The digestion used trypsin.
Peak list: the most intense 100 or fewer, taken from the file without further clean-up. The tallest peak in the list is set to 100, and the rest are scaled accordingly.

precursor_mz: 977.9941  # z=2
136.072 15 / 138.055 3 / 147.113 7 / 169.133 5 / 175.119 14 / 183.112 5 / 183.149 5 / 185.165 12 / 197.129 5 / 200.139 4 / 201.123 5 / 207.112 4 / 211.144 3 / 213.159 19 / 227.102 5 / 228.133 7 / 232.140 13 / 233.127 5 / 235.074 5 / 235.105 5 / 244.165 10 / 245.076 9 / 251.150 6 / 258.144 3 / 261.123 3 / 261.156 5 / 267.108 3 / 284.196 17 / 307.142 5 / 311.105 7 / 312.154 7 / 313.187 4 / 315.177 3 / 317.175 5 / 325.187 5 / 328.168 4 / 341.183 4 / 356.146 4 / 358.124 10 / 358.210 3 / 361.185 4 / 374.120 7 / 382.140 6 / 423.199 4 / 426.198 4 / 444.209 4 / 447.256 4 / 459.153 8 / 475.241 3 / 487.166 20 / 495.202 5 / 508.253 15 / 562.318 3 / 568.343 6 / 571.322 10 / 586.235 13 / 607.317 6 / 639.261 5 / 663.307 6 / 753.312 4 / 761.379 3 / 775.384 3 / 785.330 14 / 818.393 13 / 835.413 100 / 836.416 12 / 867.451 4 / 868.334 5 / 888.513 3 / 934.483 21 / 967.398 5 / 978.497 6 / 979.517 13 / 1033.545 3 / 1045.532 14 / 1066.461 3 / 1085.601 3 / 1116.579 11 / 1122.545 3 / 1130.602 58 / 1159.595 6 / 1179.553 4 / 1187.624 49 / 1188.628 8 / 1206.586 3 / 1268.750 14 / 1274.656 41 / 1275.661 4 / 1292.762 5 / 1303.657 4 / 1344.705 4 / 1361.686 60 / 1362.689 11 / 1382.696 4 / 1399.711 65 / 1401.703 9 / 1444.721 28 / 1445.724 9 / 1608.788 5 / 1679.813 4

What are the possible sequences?
LVAYM(ox)SSGPVVPMVFEGR, 99%

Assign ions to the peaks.
169.133 is internal-PV-CO, 175.119 is y1, 185.165 is a2, 197.129 is internal-PV, 207.112 is internal-AY-CO, 213.159 is b2, 232.140 is y2, 235.074 is internal-M(ox)S, 235.105 is internal-AY, 284.196 is b3, 311.105 is internal-YM(ox), 328.168 is internal-VPM, 341.183 is internal-SGPV, 361.185 is y3, 447.256 is b4, 475.241 is internal-PMVF, 508.253 is y4, 607.317 is y5, 761.379 is b8-CH4SO, 818.393 is y7-NH3, 835.413 is y7, 836.416 is y7 isotope, 934.483 is y8, 1033.545 is y9, 1130.602 is y10, 1187.624 is y11, 1188.628 is y11 isotope, 1274.656 is y12, 1275.661 is y12 isotope, 1361.686 is y13, 1362.689 is y13 isotope, 1444.721 is y14-CH4SO, 1445.724 is y14-CH4SO isotope

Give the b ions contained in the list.
b2, b3 and b4.

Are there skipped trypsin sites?
None were missed.

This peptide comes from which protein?
Nucleoside diphosphate kinase (Smp_092750, A0A3Q0KJ78), residues 55 to 72.